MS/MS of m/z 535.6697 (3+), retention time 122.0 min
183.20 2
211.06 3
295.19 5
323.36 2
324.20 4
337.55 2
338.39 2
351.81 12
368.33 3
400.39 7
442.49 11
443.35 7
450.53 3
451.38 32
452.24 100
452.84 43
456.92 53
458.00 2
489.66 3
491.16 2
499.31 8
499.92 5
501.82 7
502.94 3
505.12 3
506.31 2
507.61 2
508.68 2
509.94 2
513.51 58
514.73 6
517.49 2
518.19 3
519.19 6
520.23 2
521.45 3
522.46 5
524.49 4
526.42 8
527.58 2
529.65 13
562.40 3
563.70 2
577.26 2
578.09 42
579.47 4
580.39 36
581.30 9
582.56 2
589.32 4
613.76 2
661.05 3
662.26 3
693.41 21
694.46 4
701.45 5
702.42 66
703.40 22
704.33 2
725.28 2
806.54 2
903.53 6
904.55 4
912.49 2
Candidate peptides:
  (tmtpro)-HFLPLLEK(tmtpro)	99%
Molecular formula: C65[13C]14H127N13[15N]4O17; Mass error: -4.6 ppm; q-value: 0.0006; Source protein: Coiled-coil and C2 domain-containing protein 2A (CC2D2A, Q9P2K1); Protein positions: 1529-1536; Organism: Homo sapiens; Residues whose order the peaks leave open: none
Peak labels:
451.38	y1
580.39	y2
693.41	y3
806.54	y4
903.53	y5
452.24	y5 2+
582.56	y7 2+
589.32	b2
295.19	b2 2+
702.42	b3
351.81	b3 2+
400.39	b4 2+
912.49	b5
456.92	b5 2+
513.51	b6 2+
578.09	b7 2+
562.40	y2-H2O
529.65	precursor-H2O 3+
581.30	y2 iso1
694.46	y3 iso1
703.40	b3 iso1
904.55	y5 iso1

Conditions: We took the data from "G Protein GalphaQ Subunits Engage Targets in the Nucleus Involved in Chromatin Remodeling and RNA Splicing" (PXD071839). The sample was prepared from Homo sapiens. Recorded for this sample: strain: HEK293A; material: cells; extract: streptavidin pulldown of biotinylated proteins; multiplexed conditions: Galphaq(Q209L)-TurboID, Galphaq(wild type)-TurboID, TurboID-CaaX control. Protease for the digest: trypsin. Data were collected with CID fragmentation on Orbitrap Fusion. The fragment scans are low resolution (about ±0.5 m/z).